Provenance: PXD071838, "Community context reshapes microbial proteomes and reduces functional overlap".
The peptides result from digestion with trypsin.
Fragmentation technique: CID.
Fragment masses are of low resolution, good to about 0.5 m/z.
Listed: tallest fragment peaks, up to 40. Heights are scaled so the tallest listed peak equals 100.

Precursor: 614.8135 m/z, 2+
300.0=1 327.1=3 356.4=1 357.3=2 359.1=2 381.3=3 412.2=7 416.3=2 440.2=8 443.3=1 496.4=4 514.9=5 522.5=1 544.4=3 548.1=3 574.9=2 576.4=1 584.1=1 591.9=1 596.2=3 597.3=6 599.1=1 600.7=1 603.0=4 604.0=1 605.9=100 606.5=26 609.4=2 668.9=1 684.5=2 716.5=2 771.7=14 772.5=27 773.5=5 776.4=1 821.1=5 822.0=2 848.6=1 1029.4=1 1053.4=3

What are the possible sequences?
QASGIYLDYAK (0.99)

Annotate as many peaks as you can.
prec-H2O 2+	605.9
y6	772.5
b5-NH3	440.2
y6 iso1	773.5
y4	496.4
b4-NH3	327.1
y3	381.3
y5	609.4

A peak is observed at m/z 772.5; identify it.
m/z: 772.5 | Ion: y6 | Description: the last 6 residues (YLDYAK), charge 1+

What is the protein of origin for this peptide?
Glutamate--tRNA ligase (gltX, A0A1M5WLZ5, Butyrivibrio fibrisolvens), residues 89 to 99.

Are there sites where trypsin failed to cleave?
None were missed.